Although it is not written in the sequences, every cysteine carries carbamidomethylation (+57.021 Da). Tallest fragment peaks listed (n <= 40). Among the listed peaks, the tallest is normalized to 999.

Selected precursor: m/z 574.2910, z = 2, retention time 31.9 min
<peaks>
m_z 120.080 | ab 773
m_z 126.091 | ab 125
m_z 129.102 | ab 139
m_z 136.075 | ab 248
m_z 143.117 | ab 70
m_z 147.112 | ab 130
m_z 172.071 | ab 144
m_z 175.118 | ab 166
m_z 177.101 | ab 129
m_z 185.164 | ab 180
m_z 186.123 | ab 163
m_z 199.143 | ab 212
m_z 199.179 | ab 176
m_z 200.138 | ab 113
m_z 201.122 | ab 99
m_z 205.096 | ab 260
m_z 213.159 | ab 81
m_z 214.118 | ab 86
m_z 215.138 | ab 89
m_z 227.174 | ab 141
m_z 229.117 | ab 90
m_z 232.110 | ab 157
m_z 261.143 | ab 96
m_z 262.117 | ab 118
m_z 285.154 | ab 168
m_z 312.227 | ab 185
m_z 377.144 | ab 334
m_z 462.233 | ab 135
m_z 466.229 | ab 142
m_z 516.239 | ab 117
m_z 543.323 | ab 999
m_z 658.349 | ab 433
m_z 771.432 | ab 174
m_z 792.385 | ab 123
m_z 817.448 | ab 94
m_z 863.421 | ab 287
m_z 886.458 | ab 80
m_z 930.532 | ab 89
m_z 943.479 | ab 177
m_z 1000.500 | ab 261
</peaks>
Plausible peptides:
1. FGGDIDPVTAR, 99%
Precursor mass error: +0.4 ppm | Intensity explained: 53% | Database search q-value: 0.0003
What each peak is: [(120.080, "imm(F)"), (175.118, "y1"), (177.101, "a2"), (201.122, "internal VT"), (205.096, "b2"), (229.117, "internal DI"), (262.117, "b3"), (377.144, "b4"), (543.323, "y5"), (658.349, "y6"), (771.432, "y7"), (886.458, "y8"), (943.479, "y9"), (1000.500, "y10")]

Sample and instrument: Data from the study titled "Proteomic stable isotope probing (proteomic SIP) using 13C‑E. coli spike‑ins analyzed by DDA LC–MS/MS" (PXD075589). Fecal and culture pellets lysed in SDS/DTT with sonication, TCA/acetone precipitation, urea resolubilisation, iodoacetamide alkylation, FASP trypsin digestion, desalting; spike-in mixes analysed by nanoLC-MS/MS (XSelect CSH C18) on Orbitrap Fusion in DDA mode. Sample details: organism: mouse gut microbiome with Escherichia coli spike-in; material: feces peptides spiked with E. coli peptides; treatment: 13C-labeled E. coli peptide spike-in; dose: 50 atom% 13C. Digestion enzyme: trypsin. The measurements used Orbitrap Fusion as the mass spectrometer and HCD for fragmentation.